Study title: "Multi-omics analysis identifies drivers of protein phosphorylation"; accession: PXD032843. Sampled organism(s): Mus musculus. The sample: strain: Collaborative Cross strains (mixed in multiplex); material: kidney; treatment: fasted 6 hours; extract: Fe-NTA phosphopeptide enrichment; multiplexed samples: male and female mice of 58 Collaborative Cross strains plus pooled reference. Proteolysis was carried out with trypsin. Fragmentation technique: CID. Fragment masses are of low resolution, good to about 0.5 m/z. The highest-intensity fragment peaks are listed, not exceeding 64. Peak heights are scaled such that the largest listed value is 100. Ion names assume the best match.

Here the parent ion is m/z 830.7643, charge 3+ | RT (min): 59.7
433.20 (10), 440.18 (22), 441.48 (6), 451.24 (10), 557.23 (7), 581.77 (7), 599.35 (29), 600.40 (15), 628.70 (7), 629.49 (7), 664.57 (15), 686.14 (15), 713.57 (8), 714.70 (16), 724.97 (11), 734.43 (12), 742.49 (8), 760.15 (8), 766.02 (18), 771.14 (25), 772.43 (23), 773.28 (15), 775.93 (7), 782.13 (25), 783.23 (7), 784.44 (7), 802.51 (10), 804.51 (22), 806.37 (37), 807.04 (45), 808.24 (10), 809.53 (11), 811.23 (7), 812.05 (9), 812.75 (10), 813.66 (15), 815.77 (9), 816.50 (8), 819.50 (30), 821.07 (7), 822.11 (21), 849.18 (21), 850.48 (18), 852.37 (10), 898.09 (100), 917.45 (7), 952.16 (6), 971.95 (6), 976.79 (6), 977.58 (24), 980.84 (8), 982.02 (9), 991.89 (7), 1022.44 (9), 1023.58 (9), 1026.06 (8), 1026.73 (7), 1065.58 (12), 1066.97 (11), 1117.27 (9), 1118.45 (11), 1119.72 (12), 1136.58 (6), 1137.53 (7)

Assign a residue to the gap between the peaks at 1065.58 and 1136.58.
Observed 71.00, residue mass 71.04, matched to alanine (A).

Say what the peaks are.
y4 (440.18), y10 (1065.58), y11 +A (1136.58), y13^2 +PH (686.14), y14^2 +G (714.70), y15^2 +L (771.14), y17^2 +GV (849.18), b2 +(+304.21)-GA (433.20), b12^2 (713.57), y7-18 (734.43), y19-18^2 (971.95), b4-98 (599.35), b7-98 (852.37), b9-98 (1022.44), b12-98^2 (664.57), b14-98^2 (772.43), b18-98^2 (976.79), b4-98+i (600.40)

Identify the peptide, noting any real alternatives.
(+304.21)-GAPS(+79.97)PGVLGPHASEPQLAPPAR
How sure: confident, 99%

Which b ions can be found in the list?
b2 and b12.

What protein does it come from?
Serine/threonine-protein kinase PAK 4 (Pak4, Q8BTW9), residues 254 to 275.

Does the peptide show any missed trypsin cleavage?
No missed sites.